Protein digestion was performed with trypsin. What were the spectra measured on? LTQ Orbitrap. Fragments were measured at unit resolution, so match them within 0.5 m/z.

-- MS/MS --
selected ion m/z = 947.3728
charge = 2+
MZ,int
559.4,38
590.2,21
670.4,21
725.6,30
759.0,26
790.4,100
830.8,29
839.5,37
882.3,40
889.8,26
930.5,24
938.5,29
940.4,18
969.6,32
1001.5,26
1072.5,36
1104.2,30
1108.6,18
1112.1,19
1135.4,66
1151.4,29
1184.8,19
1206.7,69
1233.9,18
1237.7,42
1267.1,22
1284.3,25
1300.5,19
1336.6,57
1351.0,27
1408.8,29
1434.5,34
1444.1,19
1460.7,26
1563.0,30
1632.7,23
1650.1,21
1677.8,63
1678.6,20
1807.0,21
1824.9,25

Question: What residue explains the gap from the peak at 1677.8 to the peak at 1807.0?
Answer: Peak-to-peak difference 129.2; matches glutamate (E), residue mass 129.0.

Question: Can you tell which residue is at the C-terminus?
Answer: Residue: lysine (K).

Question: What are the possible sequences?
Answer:
* SEATAVEAS[+79.9663]EGGDNYDAK - 0.99

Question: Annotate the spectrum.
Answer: b_6 (559.4); b_7-H2O (670.4); y_6 (725.6); y_16-H3PO4++ (790.4); y_8 (839.5); precursor-H2O++ (938.5); y_11-H3PO4 (1108.6); y_10 (1135.4); b_12-H2O (1151.4); y_11 (1206.7); y_12-H3PO4 (1237.7); b_13 (1284.3); b_14-H3PO4 (1300.5); y_13-H3PO4 (1336.6); y_13 (1434.5); y_16 (1677.8); y_17 (1807.0)